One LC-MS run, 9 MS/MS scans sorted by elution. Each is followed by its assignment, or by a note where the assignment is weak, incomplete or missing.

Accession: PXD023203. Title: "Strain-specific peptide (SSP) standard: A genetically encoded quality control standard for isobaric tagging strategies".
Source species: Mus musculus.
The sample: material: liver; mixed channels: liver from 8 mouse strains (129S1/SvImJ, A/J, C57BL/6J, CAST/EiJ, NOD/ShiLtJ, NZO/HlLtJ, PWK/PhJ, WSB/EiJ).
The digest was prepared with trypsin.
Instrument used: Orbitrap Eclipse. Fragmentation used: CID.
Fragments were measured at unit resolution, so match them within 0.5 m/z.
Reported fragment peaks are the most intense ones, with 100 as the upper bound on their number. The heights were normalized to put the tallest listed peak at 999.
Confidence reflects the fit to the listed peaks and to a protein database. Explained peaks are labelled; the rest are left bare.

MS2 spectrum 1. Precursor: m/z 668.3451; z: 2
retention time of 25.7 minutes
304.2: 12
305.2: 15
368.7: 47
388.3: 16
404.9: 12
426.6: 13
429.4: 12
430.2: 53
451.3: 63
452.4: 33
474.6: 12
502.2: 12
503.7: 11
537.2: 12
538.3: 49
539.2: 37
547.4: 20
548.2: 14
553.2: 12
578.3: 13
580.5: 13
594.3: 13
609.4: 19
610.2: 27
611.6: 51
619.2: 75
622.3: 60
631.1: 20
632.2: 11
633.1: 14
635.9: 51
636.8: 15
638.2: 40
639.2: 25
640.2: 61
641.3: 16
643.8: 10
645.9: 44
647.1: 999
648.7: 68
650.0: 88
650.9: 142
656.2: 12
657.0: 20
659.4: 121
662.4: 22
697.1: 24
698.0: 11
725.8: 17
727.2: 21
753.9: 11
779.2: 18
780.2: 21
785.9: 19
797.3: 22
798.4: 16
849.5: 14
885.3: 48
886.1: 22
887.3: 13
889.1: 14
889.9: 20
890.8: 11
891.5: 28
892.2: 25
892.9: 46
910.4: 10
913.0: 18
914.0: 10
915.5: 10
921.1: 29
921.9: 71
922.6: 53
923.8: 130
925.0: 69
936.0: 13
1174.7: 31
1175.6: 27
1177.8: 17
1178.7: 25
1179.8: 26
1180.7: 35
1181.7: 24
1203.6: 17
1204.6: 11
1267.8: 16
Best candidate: no peptide assigned

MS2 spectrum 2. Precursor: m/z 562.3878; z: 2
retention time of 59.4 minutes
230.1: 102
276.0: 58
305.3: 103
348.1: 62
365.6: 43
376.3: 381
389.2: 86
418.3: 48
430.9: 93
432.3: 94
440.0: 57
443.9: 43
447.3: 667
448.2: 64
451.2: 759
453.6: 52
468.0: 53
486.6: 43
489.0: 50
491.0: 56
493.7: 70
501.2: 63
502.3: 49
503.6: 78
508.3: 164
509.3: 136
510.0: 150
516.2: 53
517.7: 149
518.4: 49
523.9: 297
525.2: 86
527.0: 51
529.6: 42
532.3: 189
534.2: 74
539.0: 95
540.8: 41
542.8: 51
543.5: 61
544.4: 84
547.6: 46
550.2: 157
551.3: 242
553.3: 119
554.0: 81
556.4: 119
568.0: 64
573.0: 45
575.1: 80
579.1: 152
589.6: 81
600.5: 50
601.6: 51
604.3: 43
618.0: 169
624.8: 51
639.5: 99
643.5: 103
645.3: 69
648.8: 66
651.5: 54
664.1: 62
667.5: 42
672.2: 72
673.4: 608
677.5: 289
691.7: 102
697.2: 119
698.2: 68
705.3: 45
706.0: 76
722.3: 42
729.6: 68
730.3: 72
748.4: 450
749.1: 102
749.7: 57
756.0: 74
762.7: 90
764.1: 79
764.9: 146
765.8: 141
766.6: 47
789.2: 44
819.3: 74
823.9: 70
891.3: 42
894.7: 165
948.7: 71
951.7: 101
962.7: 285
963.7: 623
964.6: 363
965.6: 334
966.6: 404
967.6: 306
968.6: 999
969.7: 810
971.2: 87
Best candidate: none found

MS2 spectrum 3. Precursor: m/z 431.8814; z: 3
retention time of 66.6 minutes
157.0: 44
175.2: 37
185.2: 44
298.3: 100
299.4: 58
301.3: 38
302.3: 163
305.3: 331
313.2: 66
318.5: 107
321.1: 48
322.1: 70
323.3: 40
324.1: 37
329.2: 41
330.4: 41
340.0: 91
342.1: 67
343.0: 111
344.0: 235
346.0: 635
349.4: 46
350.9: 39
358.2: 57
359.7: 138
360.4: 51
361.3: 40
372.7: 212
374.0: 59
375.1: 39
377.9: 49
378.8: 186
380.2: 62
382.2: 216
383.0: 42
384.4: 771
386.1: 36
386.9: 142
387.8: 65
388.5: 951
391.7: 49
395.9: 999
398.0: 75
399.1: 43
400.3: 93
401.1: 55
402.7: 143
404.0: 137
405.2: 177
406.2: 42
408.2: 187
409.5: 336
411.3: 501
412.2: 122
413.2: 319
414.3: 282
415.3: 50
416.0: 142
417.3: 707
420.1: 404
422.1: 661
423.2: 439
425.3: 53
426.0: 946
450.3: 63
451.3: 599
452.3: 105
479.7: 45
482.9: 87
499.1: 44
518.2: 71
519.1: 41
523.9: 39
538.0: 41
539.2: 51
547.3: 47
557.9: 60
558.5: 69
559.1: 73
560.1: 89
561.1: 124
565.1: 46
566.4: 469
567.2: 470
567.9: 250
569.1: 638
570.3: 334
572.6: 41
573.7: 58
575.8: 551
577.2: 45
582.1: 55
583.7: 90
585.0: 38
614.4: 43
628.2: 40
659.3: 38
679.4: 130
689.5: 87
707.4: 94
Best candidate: none found

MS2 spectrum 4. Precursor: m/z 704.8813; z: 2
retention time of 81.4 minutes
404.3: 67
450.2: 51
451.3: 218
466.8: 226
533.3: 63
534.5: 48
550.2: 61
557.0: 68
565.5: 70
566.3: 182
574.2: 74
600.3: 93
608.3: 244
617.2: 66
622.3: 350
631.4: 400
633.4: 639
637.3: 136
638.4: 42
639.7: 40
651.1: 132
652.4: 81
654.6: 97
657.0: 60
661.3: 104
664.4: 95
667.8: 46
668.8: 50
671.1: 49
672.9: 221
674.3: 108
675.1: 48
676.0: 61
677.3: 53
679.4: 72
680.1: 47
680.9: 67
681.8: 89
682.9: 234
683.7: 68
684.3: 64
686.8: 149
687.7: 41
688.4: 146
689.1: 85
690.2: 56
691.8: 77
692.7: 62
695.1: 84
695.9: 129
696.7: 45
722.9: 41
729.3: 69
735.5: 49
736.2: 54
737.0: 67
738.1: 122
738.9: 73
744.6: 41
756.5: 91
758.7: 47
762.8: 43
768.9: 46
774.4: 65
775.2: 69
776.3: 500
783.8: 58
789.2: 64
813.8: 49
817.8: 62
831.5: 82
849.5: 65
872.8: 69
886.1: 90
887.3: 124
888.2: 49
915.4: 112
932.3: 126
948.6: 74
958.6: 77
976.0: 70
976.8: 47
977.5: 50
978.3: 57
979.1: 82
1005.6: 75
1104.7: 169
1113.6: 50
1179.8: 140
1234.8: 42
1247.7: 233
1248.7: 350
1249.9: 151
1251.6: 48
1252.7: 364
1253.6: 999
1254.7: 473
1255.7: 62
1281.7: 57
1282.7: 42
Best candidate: no confident match

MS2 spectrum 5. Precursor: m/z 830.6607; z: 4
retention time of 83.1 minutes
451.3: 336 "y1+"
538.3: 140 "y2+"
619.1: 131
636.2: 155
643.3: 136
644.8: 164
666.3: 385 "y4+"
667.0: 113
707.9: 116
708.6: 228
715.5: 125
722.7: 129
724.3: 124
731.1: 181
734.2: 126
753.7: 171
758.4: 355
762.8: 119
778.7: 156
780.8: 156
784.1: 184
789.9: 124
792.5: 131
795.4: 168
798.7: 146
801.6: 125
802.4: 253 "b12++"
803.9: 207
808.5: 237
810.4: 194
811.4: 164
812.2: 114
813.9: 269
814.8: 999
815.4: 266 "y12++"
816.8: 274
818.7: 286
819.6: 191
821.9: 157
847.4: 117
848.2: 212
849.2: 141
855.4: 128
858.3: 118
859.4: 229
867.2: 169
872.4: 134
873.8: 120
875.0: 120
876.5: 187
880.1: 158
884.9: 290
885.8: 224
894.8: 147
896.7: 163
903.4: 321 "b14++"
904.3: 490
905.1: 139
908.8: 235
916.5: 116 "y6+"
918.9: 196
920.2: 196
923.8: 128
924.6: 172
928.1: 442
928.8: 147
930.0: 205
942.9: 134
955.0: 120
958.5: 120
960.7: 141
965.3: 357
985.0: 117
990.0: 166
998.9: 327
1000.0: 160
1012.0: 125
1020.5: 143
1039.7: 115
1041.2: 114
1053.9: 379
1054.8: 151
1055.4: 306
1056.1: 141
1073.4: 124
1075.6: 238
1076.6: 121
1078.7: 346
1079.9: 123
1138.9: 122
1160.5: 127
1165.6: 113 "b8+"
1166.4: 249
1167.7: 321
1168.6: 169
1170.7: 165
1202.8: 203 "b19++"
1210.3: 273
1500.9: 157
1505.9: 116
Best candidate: (+304.21)-M(+15.99)EVGPTMVGDEHSDPELMQHLGASK(+304.21) (0.50); or (+304.21)-MEVGPTM(+15.99)VGDEHSDPELMQHLGASK(+304.21) (0.35)
Same sequence; the site is what is uncertain.

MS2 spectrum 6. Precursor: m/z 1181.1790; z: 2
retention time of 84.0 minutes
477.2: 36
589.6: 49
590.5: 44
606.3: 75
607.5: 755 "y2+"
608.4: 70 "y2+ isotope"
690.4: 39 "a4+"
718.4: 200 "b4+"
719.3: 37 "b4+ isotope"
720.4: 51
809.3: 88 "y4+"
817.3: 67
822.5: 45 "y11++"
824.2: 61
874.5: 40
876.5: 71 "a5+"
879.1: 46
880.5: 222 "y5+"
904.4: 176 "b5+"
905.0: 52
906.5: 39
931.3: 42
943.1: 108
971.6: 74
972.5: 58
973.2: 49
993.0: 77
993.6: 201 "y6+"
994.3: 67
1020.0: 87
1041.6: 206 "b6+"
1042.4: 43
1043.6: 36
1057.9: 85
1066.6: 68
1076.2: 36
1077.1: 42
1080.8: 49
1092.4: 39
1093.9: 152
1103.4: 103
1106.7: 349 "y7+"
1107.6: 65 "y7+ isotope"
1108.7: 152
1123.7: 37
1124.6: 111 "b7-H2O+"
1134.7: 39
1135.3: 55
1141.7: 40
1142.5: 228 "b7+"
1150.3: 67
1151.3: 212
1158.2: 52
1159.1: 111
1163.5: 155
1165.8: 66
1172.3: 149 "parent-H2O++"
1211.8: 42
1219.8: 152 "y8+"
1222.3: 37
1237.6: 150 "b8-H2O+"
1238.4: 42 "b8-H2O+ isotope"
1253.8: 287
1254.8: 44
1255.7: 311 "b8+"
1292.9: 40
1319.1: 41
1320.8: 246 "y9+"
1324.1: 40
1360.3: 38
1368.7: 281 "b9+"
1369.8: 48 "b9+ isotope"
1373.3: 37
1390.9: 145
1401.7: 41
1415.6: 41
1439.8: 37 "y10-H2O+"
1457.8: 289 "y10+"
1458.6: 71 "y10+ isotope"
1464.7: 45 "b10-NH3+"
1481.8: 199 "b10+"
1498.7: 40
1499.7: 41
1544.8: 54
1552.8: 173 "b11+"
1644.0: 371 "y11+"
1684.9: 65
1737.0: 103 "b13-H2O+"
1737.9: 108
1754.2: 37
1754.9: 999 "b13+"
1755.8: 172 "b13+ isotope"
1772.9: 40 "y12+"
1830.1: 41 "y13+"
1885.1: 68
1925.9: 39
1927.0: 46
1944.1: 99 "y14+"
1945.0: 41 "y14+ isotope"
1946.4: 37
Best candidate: (+304.21)-INGEWHTIILASDK(+304.21)R (0.99)

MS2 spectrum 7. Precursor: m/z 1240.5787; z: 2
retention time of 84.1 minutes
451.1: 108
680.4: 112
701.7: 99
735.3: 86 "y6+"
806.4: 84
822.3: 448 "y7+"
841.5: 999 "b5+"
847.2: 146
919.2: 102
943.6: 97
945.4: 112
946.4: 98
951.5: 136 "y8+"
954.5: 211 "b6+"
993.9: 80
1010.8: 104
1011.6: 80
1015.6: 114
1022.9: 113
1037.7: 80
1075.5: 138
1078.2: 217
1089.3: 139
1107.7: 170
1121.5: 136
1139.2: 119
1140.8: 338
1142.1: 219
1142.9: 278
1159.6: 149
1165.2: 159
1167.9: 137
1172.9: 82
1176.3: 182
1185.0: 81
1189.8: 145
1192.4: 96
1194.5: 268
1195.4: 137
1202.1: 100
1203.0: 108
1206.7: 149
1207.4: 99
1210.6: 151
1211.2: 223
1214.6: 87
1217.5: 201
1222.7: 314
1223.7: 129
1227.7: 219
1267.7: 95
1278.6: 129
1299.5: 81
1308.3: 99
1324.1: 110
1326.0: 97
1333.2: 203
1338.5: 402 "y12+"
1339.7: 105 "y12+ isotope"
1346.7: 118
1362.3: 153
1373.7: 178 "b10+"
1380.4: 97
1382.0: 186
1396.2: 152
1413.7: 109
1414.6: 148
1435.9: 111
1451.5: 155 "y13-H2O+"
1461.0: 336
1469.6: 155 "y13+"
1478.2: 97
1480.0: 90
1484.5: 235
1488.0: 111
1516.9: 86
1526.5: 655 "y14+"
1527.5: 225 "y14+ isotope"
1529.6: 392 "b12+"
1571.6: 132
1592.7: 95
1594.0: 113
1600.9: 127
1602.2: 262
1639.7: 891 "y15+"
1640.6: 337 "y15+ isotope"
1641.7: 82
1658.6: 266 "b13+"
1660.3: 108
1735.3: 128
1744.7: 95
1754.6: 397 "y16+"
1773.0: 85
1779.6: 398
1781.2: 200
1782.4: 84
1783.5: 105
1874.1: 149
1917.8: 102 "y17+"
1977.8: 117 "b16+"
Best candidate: (+304.21)-NGSYDIGMAC(+57.02)GVESMTLSQR (0.99)

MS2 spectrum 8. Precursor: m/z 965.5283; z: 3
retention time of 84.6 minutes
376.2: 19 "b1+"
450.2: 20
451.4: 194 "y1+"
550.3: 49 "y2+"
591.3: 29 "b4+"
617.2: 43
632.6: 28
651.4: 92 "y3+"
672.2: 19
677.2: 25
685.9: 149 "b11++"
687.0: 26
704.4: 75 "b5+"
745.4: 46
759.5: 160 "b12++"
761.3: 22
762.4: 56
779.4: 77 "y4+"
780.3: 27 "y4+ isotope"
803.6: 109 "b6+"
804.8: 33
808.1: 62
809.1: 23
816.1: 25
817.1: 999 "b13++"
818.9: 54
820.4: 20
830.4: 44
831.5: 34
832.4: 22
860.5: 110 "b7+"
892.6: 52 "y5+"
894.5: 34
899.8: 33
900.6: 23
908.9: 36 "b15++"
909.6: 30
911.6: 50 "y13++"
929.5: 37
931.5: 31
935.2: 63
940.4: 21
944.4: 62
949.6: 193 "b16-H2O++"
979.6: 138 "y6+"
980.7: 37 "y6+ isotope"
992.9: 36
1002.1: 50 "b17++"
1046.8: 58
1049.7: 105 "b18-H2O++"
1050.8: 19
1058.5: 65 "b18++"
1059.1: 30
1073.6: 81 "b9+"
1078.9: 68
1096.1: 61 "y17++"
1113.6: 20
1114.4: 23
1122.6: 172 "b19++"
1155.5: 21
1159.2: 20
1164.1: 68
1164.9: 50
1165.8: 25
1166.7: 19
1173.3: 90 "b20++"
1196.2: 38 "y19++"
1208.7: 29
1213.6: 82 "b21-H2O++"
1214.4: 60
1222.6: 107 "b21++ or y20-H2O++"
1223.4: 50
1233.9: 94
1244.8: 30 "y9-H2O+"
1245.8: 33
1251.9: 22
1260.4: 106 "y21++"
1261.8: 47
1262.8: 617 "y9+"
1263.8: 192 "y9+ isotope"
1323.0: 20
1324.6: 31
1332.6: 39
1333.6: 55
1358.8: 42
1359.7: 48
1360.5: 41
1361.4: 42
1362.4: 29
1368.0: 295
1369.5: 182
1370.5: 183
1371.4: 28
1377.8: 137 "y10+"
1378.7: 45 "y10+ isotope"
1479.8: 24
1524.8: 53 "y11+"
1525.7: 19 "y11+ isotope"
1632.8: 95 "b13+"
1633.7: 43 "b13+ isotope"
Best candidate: (+304.21)-AGASIVGVNC(+57.02)HFDPSVSLQTVK(+304.21) (0.99)

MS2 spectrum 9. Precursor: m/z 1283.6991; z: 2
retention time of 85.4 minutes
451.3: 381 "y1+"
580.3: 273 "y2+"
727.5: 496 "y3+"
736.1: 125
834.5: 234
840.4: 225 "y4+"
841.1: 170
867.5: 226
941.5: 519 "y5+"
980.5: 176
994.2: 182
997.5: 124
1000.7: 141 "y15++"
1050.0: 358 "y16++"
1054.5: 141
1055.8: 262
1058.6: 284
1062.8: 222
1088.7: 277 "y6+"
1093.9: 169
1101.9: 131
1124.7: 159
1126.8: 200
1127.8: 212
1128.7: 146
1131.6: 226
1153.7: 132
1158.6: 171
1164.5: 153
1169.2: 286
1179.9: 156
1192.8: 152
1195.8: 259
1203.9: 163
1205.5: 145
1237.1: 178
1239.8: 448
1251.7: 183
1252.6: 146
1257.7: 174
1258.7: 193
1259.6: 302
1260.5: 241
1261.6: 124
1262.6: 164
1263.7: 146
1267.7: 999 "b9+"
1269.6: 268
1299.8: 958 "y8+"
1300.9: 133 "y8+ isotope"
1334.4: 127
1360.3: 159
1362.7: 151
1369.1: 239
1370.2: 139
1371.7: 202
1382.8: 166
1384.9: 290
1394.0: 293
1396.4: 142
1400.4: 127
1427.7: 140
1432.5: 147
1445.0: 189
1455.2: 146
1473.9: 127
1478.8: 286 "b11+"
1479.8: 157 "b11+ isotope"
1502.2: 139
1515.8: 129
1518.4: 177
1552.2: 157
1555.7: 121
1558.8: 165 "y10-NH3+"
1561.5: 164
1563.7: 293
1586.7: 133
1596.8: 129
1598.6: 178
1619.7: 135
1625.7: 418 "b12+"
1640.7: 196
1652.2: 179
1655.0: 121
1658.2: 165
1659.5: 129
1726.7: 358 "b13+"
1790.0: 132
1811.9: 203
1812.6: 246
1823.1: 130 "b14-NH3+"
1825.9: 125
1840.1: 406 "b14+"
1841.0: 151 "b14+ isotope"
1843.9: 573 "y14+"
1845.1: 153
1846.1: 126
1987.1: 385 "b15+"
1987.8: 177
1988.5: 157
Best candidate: (+304.21)-YVRPGGGFEPNFTLFEK(+304.21) (0.99)